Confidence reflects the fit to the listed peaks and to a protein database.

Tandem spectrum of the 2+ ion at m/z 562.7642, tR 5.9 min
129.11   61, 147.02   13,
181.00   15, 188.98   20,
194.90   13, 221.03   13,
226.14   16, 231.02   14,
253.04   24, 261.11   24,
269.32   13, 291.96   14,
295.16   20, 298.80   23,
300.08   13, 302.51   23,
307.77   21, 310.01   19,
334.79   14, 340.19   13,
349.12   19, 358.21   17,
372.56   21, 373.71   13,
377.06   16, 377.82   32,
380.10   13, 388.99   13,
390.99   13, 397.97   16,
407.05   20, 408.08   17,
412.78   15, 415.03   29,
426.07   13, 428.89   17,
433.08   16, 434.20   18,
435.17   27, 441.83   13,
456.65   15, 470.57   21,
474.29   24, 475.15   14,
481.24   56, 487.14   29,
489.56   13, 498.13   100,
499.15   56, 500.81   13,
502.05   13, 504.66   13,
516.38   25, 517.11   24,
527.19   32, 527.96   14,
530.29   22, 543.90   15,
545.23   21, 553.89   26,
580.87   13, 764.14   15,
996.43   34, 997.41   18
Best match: KSEENEFNK [very high, 99%]
PTMs: none
Monoisotopic mass: 1123.5146 Da
Share of listed intensity explained: 16%
Backbone bonds with an ion: 5 of 8
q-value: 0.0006
Taxon: Saccharomyces cerevisiae
Observed mass: 1123.514 Da
Stretches of unproven order: S2-E4, E6-F7
Peak labels:
129.11   61 (y1-H2O), 147.02   13 (y1),
181.00   15 (unassigned), 188.98   20 (unassigned),
194.90   13 (unassigned), 221.03   13 (unassigned),
226.14   16 (unassigned), 231.02   14 (unassigned),
253.04   24 (unassigned), 261.11   24 (y2),
269.32   13 (y4++), 291.96   14 (unassigned),
295.16   20 (unassigned), 298.80   23 (unassigned),
300.08   13 (unassigned), 302.51   23 (unassigned),
307.77   21 (unassigned), 310.01   19 (unassigned),
334.79   14 (unassigned), 340.19   13 (unassigned),
349.12   19 (unassigned), 358.21   17 (unassigned),
372.56   21 (unassigned), 373.71   13 (unassigned),
377.06   16 (unassigned), 377.82   32 (unassigned),
380.10   13 (unassigned), 388.99   13 (unassigned),
390.99   13 (unassigned), 397.97   16 (unassigned),
407.05   20 (unassigned), 408.08   17 (unassigned),
412.78   15 (unassigned), 415.03   29 (unassigned),
426.07   13 (unassigned), 428.89   17 (unassigned),
433.08   16 (unassigned), 434.20   18 (unassigned),
435.17   27 (unassigned), 441.83   13 (unassigned),
456.65   15 (unassigned), 470.57   21 (unassigned),
474.29   24 (b4), 475.15   14 (unassigned),
481.24   56 (unassigned), 487.14   29 (unassigned),
489.56   13 (unassigned), 498.13   100 (unassigned),
499.15   56 (unassigned), 500.81   13 (unassigned),
502.05   13 (unassigned), 504.66   13 (unassigned),
516.38   25 (unassigned), 517.11   24 (unassigned),
527.19   32 (unassigned), 527.96   14 (unassigned),
530.29   22 (unassigned), 543.90   15 (unassigned),
545.23   21 (unassigned), 553.89   26 (prec-H2O++),
580.87   13 (unassigned), 764.14   15 (unassigned),
996.43   34 (y8), 997.41   18 (y8 isotope)

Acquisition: The analysed material came from Saccharomyces cerevisiae. The sample: material: chromatin fraction. The protease here was trypsin. Which instrument and fragmentation? Orbitrap Fusion and HCD. Fragments were measured at unit resolution, so match them within 0.5 m/z.